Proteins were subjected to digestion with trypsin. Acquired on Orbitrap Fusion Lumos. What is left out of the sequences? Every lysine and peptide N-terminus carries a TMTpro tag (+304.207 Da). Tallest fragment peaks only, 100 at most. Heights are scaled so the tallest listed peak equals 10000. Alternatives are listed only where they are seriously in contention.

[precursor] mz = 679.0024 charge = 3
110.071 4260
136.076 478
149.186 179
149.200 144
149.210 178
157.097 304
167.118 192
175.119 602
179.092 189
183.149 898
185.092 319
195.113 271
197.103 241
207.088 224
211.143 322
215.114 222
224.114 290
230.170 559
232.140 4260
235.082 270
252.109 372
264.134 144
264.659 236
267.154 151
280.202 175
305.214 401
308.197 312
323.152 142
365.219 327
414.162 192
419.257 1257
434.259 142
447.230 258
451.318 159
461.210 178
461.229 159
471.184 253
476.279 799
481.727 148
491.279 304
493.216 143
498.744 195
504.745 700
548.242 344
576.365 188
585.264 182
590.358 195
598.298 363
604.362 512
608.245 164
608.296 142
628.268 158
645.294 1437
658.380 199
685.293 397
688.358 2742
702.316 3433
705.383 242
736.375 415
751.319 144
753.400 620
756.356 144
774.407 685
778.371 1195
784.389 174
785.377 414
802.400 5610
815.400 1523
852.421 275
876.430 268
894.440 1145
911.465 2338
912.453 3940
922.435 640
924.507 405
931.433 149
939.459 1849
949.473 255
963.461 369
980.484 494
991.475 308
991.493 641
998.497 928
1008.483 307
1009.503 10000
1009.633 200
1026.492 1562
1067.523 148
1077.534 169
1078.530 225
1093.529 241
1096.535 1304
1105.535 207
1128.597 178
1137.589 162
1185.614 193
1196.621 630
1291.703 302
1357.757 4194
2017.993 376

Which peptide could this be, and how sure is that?
NGPDNHSPPLGPSGGN(deam)GR
Estimated probability: 99%

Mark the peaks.
110.071  imm(H)
157.097  SP-CO internal
167.118  PP-CO internal
175.119  y1
183.149  PL-CO internal
185.092  SP internal
195.113  PP internal
211.143  PL internal
215.114  y2-NH3
224.114  NH-CO internal
232.140  y2
252.109  NH internal
305.214  whole tag
308.197  PPL internal
323.152  y7++
365.219  PPLG internal
414.162  PSGGN(deam) internal
419.257  b1
461.210  y5
461.229  b6-H2O++
471.184  PSGGN(deam)G internal
476.279  b2
504.745  b7-H2O++
548.242  y6
608.296  y13-H2O++
628.268  y7-NH3
645.294  y7
685.293  y8-NH3
688.358  b4
702.316  y8
774.407  a5
784.389  b5-H2O
785.377  b5-NH3
802.400  b5
815.400  y9
894.440  y10-H2O
911.465  a6
912.453  y10
922.435  b6-NH3
939.459  b6
991.493  y11-H2O
998.497  a7
1008.483  b7-H2O
1009.503  y11
1026.492  b7
1078.530  y12-H2O
1096.535  y12
1105.535  b8-H2O

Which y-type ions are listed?
y1, y2, y5, y6, y7, y8, y9, y10, y11 and y12.